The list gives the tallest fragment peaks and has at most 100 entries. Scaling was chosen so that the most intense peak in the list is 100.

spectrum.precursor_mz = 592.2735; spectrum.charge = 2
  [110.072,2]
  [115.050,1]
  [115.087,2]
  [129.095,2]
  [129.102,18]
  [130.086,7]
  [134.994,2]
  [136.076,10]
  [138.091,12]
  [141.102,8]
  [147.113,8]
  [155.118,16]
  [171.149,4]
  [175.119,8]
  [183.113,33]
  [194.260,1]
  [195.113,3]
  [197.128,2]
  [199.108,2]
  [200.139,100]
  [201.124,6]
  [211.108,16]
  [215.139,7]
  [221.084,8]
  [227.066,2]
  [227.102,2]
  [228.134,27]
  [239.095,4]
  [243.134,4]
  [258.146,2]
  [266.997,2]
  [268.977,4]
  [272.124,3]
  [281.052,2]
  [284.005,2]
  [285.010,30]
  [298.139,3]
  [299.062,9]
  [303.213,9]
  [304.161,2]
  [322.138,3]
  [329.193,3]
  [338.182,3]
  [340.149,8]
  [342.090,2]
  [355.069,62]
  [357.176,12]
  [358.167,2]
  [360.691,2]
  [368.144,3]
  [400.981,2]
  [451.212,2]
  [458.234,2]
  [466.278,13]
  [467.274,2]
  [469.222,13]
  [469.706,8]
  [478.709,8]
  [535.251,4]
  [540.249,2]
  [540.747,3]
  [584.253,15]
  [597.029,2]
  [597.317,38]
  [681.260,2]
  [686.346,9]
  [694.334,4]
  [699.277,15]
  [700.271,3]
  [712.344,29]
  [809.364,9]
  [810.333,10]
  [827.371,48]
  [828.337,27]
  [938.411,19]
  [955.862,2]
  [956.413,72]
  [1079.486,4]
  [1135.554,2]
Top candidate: NLEDDMYRK
Assignment confidence: almost certain
Elemental formula: C49H78N14O18S
Error: -1.2 ppm
Explained intensity: 56%
From protein: DNA repair protein complementing XP-A cells (XPA, P23025)
Position in protein: 251-259
Taxon: Homo sapiens
Neutral mass: 1182.532 Da
Order taken from the database: none
Labelled peaks: 200.14: a2, 956.41: y7, 827.37: y6, 597.32: y4, 712.34: y5, 228.13: b2, 938.41: y7-H2O, 129.10: y1-H2O, 211.11: b2-NH3, 466.28: y3, 357.18: b3, 136.08: imm. Y, 303.21: y2, 809.36: y6-H2O, 469.71: y7-H2O++, 147.11: y1, 478.71: y7++, 340.15: b3-NH3, 130.09: y1-NH3, 215.14: internal LE-CO, 243.13: internal LE, 535.25: y8++, 694.33: y5-H2O, 451.21: internal MYR

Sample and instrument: Sample species: Homo sapiens. Fragmentation type: HCD.